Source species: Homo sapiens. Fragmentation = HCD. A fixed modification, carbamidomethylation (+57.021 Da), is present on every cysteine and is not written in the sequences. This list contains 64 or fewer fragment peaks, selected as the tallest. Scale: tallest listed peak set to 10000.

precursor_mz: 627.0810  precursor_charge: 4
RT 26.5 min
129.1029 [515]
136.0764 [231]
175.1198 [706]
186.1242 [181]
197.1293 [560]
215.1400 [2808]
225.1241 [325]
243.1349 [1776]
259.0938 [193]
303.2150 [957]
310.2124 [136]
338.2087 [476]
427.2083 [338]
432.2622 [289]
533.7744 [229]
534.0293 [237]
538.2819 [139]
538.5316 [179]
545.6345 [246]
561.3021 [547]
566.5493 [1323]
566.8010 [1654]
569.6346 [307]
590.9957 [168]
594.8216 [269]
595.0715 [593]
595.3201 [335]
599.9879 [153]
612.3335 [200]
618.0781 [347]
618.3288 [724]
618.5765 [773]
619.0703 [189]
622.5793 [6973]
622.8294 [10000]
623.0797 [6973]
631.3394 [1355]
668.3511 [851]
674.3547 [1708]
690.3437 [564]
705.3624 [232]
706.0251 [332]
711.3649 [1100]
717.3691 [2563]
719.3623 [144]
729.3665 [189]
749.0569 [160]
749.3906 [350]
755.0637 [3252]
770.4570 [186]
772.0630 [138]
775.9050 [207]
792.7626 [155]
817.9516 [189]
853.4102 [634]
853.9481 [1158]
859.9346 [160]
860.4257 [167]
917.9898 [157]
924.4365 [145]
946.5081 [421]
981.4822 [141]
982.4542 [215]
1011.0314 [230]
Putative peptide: ELLEEGKGVIRGNKEYEEEKR
Estimated confidence: high
Matched intensity: 86% | Cleavages seen: 16 of 20 | Precursor neutral mass: 2504.295 Da
Fragment matches: 136.0764 immonium Y; 175.1198 y1; 186.1242 int(GK); 215.1400 a2; 225.1241 b2-H2O; 243.1349 b2; 259.0938 int(EE); 303.2150 y2; 338.2087 b3-H2O; 427.2083 y6++; 432.2622 y3; 538.2819 y18++++; 538.5316 y18++++ iso1; 561.3021 y4; 566.5493 y19++++; 566.8010 y19++++ iso1; 569.6346 y14+++; 594.8216 y20++++; 595.0715 y20++++ iso1; 595.3201 y20++++ iso2; 612.3335 y15+++; 622.5793 precursor-H2O++++; 622.8294 precursor-NH3++++; 623.0797 precursor-NH3++++ iso1; 631.3394 y16+++; 674.3547 y17+++; 690.3437 y5; 717.3691 y18+++; 719.3623 y11++; 755.0637 y19+++; 775.9050 y12++; 792.7626 y20+++; 817.9516 b15-H2O++; 853.4102 y6; 853.9481 y14++; 917.9898 y15++; 946.5081 y16++; 982.4542 y7; 1011.0314 y17++